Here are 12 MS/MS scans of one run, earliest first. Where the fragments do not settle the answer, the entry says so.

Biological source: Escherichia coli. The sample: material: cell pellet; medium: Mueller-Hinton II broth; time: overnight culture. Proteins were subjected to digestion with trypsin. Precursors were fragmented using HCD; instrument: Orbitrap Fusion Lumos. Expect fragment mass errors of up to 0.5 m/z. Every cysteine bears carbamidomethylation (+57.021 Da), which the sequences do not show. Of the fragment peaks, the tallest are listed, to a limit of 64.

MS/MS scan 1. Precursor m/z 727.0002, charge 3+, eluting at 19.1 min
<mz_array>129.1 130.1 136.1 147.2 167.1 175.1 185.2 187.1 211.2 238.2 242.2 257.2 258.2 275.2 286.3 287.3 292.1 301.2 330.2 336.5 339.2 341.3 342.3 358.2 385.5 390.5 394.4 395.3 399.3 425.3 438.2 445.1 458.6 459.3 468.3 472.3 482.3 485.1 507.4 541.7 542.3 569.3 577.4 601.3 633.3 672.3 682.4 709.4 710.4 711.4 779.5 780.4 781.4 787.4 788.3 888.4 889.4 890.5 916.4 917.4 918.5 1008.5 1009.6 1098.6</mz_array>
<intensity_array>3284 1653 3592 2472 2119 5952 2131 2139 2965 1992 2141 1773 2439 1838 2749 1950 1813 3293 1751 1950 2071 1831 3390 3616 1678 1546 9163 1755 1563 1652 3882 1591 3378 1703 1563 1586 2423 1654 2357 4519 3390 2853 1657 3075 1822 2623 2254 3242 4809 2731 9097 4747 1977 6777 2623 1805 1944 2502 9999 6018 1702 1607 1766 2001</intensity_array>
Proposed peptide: [+26.0157]-HGHNEADEPSATQPLMYQK - 0.85
Monoisotopic mass: 2177.9800 Da
Matched intensity: 56%
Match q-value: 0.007
Labelled peaks: y1-H2O (129.1); Y immonium (136.1); y1 (147.2); y2-H2O (257.2); y2-NH3 (258.2); y2 (275.2); b5++ (301.2); a3 (330.2); b3 (358.2); y6++ (390.5); b7++ (394.4); y3 (438.2); b4 (472.3); b9++ (507.4); b10-H2O++ (541.7); y4 (569.3); b11-H2O++ (577.4); b5 (601.3); b6 (672.3); y5 (682.4); y6 (779.5); y6 iso1 (780.4); b7 (787.4); b7 iso1 (788.3); a8 (888.4); y7-NH3 (890.5); b8 (916.4); b8 iso1 (917.4); y8 or y18++ (1008.5)

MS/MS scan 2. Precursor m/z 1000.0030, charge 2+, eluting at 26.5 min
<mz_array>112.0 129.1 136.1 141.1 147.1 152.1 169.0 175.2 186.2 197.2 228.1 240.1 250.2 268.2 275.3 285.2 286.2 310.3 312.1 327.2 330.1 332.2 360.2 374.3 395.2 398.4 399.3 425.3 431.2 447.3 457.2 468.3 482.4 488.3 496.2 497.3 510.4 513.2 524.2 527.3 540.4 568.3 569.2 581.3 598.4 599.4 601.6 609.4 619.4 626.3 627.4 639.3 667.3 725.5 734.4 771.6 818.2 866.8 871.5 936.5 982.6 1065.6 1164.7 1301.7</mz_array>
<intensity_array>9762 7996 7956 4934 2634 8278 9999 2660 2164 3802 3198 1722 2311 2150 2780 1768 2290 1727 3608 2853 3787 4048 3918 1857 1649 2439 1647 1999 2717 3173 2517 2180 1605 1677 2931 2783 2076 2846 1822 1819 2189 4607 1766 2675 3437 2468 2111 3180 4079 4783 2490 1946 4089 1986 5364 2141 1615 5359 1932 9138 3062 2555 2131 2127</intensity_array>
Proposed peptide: APVPVYAHVSMIN[+0.9840]GDDGKK - 0.99
Monoisotopic mass: 1997.9881 Da
Matched intensity: 36%
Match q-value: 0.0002
Labelled peaks: y1-H2O (129.1); Y immonium (136.1); a2 (141.1); y1 (147.1); b2 (169.0); a3 (240.1); b3-H2O (250.2); b3 (268.2); y2 (275.3); y3 (332.2); y4 (447.3); b6-H2O (609.4); y6 (619.4); y7 (734.4); y15++ (818.2); y16++ (866.8); y10 (1065.6); y11 (1164.7); y12 (1301.7)

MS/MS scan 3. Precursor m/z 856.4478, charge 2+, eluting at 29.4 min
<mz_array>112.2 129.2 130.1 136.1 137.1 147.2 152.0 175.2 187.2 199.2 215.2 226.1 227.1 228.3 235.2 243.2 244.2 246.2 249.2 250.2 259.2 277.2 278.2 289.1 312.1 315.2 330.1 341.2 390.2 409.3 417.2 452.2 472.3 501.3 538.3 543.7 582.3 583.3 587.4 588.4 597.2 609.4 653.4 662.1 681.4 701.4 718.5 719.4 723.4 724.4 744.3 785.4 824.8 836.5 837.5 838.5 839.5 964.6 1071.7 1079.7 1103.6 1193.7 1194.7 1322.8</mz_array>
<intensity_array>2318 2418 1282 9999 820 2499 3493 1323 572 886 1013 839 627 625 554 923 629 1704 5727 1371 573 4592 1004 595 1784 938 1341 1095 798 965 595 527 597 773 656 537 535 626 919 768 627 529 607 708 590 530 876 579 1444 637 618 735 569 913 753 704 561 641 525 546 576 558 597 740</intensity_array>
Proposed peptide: YLIENN[+0.9840]KINAEYVK - 0.85; YLIEN[+0.9840]NKINAEYVK - 0.10
Monoisotopic mass: 1710.8829 Da
Matched intensity: 38%
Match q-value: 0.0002
Labelled peaks (best match): y1-H2O (129.2); y1 (147.2); y2 (246.2); a2 (249.2); b2-H2O (259.2); b2 (277.2); b3 (390.2); y3 (409.3); b4-H2O (501.3); y4 (538.3); y5 (609.4); y11++ (662.1); y12++ (718.5); y6 (723.4); y6 iso1 (724.4); y7 (836.5); y8 (964.6); y9 (1079.7); b9 (1103.6); y10 (1193.7); y11 (1322.8)

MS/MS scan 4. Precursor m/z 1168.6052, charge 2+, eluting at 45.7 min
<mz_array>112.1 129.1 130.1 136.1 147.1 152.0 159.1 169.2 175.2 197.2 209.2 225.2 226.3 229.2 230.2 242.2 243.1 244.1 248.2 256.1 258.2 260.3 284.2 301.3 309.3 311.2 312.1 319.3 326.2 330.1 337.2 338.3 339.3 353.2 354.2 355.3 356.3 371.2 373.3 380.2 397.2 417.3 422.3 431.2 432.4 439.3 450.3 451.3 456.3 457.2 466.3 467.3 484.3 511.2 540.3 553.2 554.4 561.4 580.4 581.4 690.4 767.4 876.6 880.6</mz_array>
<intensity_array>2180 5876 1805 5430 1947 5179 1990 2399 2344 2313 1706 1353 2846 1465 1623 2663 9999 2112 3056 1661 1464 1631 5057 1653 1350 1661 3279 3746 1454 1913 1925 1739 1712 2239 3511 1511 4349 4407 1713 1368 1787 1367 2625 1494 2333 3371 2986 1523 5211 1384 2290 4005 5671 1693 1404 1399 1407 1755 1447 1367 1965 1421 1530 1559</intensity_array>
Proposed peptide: KNQIPWINSTNYSVEEIATK picked at isotope +1 - 0.98
Monoisotopic mass: 2334.1856 Da
Matched intensity: 45%
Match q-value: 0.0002
Labelled peaks: y1-H2O (129.1); Y immonium (136.1); y1 (147.1); W immonium (159.1); b2-H2O (225.2); y2-H2O (230.2); b2 (243.1); y2 (248.2); y3 (319.3); b3-H2O (353.2); b3-NH3 (354.2); b3 (371.2); y4 (432.4); a4 (456.3); b4-H2O (466.3); b4-NH3 (467.3); b4 (484.3); y5 (561.4); y6 (690.4); b6 (767.4); y8 (876.6); b7 (880.6)

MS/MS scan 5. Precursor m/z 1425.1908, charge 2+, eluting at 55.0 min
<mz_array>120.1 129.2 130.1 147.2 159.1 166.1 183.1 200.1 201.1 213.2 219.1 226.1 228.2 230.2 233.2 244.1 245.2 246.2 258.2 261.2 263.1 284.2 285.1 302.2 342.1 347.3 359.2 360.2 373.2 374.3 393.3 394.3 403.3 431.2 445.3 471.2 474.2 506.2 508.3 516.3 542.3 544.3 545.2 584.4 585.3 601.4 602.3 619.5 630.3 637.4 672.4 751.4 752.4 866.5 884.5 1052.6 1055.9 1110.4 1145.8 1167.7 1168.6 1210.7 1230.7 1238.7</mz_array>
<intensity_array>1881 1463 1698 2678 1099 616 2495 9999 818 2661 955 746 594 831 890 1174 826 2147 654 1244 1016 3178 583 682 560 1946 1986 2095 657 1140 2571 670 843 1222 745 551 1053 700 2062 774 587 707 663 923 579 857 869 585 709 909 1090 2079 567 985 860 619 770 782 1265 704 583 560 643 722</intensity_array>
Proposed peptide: AQFPDAPYIARPGNINAWDNEDFVK picked at isotope +1 - 0.90; AQFPDAPYIARPGNIN[+0.9840]AWDNEDFVK - 0.05
Monoisotopic mass: 2847.3616 Da
Matched intensity: 51%
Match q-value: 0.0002
Labelled peaks (best match): F immonium (120.1); y1-H2O (129.2); y1-NH3 (130.1); y1 (147.2); W immonium (159.1); b2-NH3 (183.1); b2 (200.1); y2-H2O (228.2); y2 (246.2); b3 (347.3); y3 (393.3); y3 iso1 (394.3); y4 (508.3); b5-NH3 (542.3); a6 (602.3); y5-H2O (619.5); b6 (630.3); y5 (637.4); y6 (751.4); y6 iso1 (752.4); y7 (866.5); y8 (1052.6); y20++ (1145.8); b11 (1230.7)

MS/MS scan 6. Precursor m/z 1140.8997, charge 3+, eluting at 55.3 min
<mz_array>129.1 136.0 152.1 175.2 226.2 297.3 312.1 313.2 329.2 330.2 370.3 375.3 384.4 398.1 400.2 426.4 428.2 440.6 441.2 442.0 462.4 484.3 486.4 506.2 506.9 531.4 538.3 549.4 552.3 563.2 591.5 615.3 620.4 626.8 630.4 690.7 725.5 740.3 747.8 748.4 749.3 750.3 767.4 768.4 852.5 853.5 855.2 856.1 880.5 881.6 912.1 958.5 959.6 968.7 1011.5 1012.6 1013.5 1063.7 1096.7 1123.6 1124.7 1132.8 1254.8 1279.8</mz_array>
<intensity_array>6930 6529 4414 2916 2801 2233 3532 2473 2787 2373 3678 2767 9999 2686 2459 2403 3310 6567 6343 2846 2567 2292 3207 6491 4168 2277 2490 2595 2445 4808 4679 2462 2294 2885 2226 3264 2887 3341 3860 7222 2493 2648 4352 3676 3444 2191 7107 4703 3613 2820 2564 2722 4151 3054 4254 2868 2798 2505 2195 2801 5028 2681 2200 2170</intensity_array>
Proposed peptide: REAEGSHIMLGAQNVDLNLSGAFTGETSAAMLK picked at isotope +2 - 0.85; REAEGSHIMLGAQN[+0.9840]VDLNLSGAFTGETSAAMLK picked at isotope +1 - 0.10
Monoisotopic mass: 3417.6657 Da
Matched intensity: 40%
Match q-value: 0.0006
Labelled peaks (best match): a1 or y1-H2O (129.1); a3 (329.2); b7++ (384.4); y4 (462.4); b4 (486.4); b9++ (506.2); b11++ (591.5); y6 (620.4); b12++ (626.8); b6 (630.4); b14++ (747.8); b7-NH3 (750.3); b7 (767.4); b16++ (855.2); b8 (880.5); y28+++ or b18-H2O++ (959.6); b18++ (968.7); b9 (1011.5); b9 iso1 (1012.6); b22-H2O++ (1123.6); b10 (1124.7); b22++ (1132.8)

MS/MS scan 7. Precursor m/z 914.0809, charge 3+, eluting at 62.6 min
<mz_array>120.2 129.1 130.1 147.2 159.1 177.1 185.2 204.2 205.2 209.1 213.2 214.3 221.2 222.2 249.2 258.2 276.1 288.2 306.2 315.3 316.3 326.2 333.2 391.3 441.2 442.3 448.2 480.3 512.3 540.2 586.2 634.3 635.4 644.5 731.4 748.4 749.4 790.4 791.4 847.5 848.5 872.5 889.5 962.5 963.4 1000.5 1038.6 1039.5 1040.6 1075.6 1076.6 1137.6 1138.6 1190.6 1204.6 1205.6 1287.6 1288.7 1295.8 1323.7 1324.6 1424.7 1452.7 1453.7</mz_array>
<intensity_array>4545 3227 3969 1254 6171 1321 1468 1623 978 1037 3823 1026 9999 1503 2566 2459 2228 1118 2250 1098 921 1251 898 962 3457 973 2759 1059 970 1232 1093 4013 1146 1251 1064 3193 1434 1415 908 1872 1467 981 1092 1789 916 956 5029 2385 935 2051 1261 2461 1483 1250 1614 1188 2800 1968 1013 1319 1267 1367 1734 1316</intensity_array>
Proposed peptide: TFGFGAGREDVWEPDLDVNWGDEK picked at isotope +1 - 0.85
Monoisotopic mass: 2738.2249 Da
Matched intensity: 70%
Labelled peaks: F immonium (120.2); y1-H2O (129.1); y1-NH3 (130.1); y1 (147.2); W immonium (159.1); a2 (221.2); b2 (249.2); y2-H2O (258.2); y2 (276.1); b3-H2O (288.2); b3 (306.2); y3 (391.3); y4 (448.2); y5 (634.3); y5 iso1 (635.4); y11++ (644.5); y6-NH3 (731.4); y6 (748.4); y6 iso1 (749.4); y7 (847.5); b16++ (889.5); y8 (962.5); y8 iso1 (963.4); b10 (1038.6); b10 iso1 (1039.5); y9 (1075.6); y9 iso1 (1076.6); b11 (1137.6); b11 iso1 (1138.6); y10 (1190.6); y11 (1287.6); y11 iso1 (1288.7); b12 (1323.7); b12 iso1 (1324.6); b13 (1452.7); b13 iso1 (1453.7)

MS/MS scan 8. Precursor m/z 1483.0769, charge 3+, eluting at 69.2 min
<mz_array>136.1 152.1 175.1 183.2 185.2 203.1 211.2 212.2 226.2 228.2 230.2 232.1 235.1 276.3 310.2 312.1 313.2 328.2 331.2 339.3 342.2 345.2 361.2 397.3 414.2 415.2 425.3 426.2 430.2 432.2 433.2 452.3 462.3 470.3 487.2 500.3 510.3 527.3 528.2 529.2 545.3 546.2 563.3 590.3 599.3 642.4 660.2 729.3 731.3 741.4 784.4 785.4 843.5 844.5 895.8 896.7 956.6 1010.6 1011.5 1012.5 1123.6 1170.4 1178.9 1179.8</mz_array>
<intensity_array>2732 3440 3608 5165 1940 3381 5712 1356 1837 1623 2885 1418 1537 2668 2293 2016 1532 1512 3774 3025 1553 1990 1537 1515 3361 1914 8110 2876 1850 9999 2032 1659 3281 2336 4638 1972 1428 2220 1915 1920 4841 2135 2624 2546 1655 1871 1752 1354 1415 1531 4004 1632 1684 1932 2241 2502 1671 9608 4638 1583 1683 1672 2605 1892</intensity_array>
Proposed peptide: TTNDMPIVDPQGFDALNLFPLQINPHFTNALPEGHKGETR picked at isotope +2 - 0.75; TTNDMPIVDPQGFDALNLFPLQIN[+0.9840]PHFTNALPEGHKGETR picked at isotope +1 - 0.05
Labelled peaks (best match): y1 (175.1); b2-H2O (185.2); b2 (203.1); y2 (276.3); b4-H2O (414.2); b4 (432.2); b4 iso1 (433.2); y4 (462.3); b5-H2O (545.3); b5 (563.3); y5 (590.3); b6 (660.2); y7 (784.4); y7 iso1 (785.4); a8 (844.5); y9 (1010.6); y9 iso1 (1011.5); y10 (1123.6); y21++ (1178.9)

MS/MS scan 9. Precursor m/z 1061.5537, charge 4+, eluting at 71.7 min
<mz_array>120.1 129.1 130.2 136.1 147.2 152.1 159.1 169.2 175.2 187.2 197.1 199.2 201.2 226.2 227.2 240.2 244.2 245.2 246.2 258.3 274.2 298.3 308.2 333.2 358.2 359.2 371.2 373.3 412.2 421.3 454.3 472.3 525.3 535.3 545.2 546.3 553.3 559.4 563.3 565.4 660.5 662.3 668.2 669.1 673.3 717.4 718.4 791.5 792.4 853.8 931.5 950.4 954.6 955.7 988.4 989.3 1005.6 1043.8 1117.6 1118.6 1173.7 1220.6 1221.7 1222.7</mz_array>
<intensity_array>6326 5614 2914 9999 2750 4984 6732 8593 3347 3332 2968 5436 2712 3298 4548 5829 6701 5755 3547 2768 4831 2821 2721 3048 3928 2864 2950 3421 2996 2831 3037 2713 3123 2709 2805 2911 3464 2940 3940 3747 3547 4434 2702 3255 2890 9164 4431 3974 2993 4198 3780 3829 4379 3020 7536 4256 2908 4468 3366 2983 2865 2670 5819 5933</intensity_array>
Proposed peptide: LIAQHVEYYSDQAVSWFTQPVLTTFDKDKIPTWSVK picked at isotope +2 - 0.85
Monoisotopic mass: 4240.1521 Da
Matched intensity: 40%
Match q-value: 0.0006
Labelled peaks: F immonium (120.1); y1-H2O (129.1); Y immonium (136.1); y1 (147.2); W immonium (159.1); a2 (199.2); b2 (227.2); b3 (298.3); y3 (333.2); a5 (535.3); b5-H2O (545.2); b5-NH3 (546.3); b9++ (559.4); b5 (563.3); b11++ (660.5); b6 (662.3); y6 (717.4); y6 iso1 (718.4); b7 (791.5); b8 (954.6); b8 iso1 (955.7); b9 (1117.6); b9 iso1 (1118.6); b20-H2O++ (1173.7)

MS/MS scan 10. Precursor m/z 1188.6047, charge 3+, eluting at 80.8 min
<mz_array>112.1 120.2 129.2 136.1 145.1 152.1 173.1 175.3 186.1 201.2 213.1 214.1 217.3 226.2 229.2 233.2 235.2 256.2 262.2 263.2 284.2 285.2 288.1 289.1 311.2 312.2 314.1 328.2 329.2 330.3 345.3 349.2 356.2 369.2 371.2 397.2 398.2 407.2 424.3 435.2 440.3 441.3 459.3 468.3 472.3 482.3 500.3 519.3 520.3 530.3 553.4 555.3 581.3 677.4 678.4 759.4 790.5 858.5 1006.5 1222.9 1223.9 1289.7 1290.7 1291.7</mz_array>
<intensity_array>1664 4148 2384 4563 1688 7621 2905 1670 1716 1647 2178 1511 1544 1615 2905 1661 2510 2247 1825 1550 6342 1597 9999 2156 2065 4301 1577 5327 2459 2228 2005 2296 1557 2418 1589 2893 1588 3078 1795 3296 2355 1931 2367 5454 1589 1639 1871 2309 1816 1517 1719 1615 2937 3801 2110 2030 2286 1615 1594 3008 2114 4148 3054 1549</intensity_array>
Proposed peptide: TADFINNVMIPDALAIGQFNKPWSEIGTGLSDK picked at isotope +1 - 0.85
Monoisotopic mass: 3561.7814 Da
Matched intensity: 36%
Labelled peaks: F immonium (120.2); y1-H2O (129.2); a2 (145.1); b2 (173.1); y3++ (175.3); y2 (262.2); b3 (288.1); y3 (349.2); a4 (407.2); b4 (435.2); y5 (519.3); b5-H2O (530.3); y7 (677.4); y7 iso1 (678.4); b7-NH3 (759.4); y8 (790.5); b8-NH3 (858.5); y10 or b9 (1006.5); y23++ (1222.9); y12 (1289.7); y12 iso1 (1290.7)

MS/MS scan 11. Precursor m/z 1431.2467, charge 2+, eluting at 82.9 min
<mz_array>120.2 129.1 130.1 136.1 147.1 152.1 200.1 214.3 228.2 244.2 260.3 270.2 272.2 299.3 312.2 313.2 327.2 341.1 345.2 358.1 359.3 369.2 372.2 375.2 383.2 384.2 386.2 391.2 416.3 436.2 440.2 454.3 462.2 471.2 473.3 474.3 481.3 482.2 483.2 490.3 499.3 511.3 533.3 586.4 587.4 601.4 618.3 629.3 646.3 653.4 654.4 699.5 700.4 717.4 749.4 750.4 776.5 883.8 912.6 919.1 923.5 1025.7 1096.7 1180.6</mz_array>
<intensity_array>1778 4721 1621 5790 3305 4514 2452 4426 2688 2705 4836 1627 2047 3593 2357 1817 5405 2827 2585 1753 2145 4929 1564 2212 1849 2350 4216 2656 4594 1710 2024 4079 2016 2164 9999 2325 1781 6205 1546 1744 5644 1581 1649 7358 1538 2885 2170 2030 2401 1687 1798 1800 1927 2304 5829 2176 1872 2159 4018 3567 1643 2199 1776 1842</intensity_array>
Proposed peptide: N[+0.9840]GVNLFAGDKYAGLSEQALYYIGGVIK - 0.85
Monoisotopic mass: 2860.4647 Da
Matched intensity: 61%
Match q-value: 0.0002
Labelled peaks: F immonium (120.2); y1-H2O (129.1); Y immonium (136.1); y1 (147.1); a3 (244.2); y2 (260.3); b3 (272.2); a4 (358.1); y3 (359.3); b4-NH3 (369.2); b4 (386.2); y4 (416.3); a5 (471.2); y5 (473.3); y5 iso1 (474.3); b5-H2O (481.3); b5-NH3 (482.2); b5-NH3 iso1 (483.2); b5 (499.3); y6 (586.4); y6 iso1 (587.4); a6 (618.3); b6-NH3 (629.3); b6 (646.3); b7-H2O (699.5); b7-NH3 (700.4); b7 (717.4); y7 (749.4); y7 iso1 (750.4); y8 (912.6); b18++ (919.1); y9 (1025.7); y10 (1096.7); b11 (1180.6)

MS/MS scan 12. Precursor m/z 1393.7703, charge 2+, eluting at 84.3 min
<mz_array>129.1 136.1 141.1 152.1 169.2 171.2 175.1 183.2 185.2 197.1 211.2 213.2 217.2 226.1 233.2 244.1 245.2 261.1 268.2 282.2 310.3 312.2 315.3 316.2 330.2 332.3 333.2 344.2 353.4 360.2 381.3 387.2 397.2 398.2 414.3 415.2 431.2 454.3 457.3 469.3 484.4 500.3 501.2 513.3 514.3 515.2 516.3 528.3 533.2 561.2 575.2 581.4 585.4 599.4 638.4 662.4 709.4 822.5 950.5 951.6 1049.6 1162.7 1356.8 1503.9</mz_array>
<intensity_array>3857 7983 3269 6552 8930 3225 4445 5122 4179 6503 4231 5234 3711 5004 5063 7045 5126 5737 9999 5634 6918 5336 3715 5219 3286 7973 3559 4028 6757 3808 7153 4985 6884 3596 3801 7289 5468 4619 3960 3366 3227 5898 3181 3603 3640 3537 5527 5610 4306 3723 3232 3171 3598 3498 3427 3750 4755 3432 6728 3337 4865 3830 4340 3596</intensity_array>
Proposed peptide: APVIFANEVATGLFGHLVGAIAGGSVYR - 0.90
Monoisotopic mass: 2785.4915 Da
Matched intensity: 30%
Labelled peaks: Y immonium (136.1); a2 (141.1); b2 (169.2); y1 (175.1); b3 (268.2); b4 (381.3); b5 (528.3); y5 (581.4); b6 (599.4); y6 (638.4); y7 (709.4); y8 (822.5); y10 (950.5); y10 iso1 (951.6); y11 (1049.6); y12 (1162.7); y14 (1356.8); y15 (1503.9)